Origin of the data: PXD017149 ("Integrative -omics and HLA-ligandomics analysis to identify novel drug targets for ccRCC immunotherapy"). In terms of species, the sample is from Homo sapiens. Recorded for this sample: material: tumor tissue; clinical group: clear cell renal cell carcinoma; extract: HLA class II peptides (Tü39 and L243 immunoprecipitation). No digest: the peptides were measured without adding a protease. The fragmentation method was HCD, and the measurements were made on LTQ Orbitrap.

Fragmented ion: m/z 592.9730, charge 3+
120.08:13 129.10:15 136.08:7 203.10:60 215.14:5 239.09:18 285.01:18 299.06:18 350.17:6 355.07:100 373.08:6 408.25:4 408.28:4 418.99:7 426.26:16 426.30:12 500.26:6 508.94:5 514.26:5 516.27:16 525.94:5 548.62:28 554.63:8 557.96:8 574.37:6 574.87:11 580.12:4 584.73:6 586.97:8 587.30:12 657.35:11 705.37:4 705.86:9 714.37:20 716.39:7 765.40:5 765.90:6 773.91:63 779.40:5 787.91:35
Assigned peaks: 120.08 Imm-F; 203.10 y(2); 350.17 y(3); 500.26 b(8)++; 514.26 b(4); 554.63 y(13)+++; 586.97 parent-H2O+++; 587.30 parent-NH3+++; 657.35 b(10)++; 705.37 b(11)-H2O++; 705.86 b(11)-NH3++; 714.37 b(6); 779.40 b(12)-NH3++; 787.91 b(12)++
Leading candidate: DRELISERWKNFPS
Reliability: 0.90
Calculated mass: 1775.8955 Da; Precursor error: +0.9 ppm; Explained intensity: 34%; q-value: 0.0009; Taxon: Homo sapiens; Neutral mass: 1775.897 Da